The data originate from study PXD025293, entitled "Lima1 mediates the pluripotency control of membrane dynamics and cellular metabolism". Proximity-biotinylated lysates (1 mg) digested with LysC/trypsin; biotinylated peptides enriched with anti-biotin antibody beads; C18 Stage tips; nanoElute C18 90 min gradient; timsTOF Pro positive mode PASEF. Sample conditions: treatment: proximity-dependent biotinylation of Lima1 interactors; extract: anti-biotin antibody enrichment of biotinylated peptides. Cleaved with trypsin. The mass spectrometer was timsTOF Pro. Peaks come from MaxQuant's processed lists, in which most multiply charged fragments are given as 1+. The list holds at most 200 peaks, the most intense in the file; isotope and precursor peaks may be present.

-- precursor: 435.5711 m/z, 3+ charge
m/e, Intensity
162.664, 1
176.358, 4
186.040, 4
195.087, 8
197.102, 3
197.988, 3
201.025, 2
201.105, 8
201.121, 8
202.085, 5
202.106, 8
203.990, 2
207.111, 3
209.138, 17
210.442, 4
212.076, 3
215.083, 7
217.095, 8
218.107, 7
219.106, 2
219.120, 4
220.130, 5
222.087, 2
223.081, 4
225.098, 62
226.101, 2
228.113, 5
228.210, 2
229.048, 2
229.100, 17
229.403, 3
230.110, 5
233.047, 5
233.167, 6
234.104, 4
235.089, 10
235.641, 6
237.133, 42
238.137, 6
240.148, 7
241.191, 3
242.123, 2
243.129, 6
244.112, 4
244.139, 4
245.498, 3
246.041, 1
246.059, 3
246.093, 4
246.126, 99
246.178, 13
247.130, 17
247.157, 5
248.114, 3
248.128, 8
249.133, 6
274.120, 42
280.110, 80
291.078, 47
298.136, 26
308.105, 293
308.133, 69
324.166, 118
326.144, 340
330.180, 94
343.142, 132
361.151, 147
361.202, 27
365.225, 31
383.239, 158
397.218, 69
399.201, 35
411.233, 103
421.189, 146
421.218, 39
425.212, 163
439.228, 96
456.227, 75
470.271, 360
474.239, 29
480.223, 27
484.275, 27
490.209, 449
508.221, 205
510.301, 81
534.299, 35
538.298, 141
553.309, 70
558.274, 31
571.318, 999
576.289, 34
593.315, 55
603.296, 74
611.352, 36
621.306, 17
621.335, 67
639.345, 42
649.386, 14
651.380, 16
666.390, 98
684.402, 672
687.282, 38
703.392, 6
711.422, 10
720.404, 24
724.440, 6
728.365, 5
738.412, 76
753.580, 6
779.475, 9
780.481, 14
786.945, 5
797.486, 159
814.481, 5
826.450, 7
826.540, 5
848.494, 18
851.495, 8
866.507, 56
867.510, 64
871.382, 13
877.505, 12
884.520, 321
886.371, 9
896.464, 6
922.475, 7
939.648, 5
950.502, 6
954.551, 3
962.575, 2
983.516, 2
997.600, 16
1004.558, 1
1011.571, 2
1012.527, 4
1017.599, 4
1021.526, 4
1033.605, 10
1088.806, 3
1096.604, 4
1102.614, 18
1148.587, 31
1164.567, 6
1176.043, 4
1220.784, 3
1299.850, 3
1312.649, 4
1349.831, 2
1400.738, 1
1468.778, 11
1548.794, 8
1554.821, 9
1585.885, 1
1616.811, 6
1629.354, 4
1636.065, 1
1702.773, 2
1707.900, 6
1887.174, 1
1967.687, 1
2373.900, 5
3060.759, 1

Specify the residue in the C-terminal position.
Lysine, written K.

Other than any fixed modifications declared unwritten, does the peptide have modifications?
Yes; carbamidomethylation on C2.

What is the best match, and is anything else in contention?
FC(cam)LSILTSHVK
Confidence: confident

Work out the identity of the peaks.
197.102 SH-CO internal, 201.121 LS internal, 209.138 HV-CO internal, 225.098 SH internal, 226.101 SH internal isotope, 235.641 y4++, 237.133 HV internal, 238.137 HV internal isotope, 246.126 C(cam)L-CO internal, 246.178 y2, 247.130 C(cam)L-CO internal isotope, 274.120 C(cam)L internal, 280.110 a2, 308.105 b2, 308.133 TSH-H2O internal, 324.166 SHV internal, 326.144 TSH internal, 343.142 C(cam)LS-H2O internal, 361.151 C(cam)LS internal, 365.225 y3-H2O, 383.239 y3, 421.189 b3, 425.212 TSHV internal, 439.228 LTSH internal, 470.271 y4, 474.239 C(cam)LSI internal, 480.223 a4, 490.209 b4-H2O, 508.221 b4, 553.309 y5-H2O, 571.318 y5, 603.296 b5-H2O, 621.306 b5, 666.390 y6-H2O, 684.402 y6, 779.475 y7-H2O, 797.486 y7, 866.507 y8-H2O, 884.520 y8, 922.475 b8, 997.600 y9

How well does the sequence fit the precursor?
m/z (calc) = 435.5726; error = -3.3 ppm.

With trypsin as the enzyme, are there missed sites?
None were missed.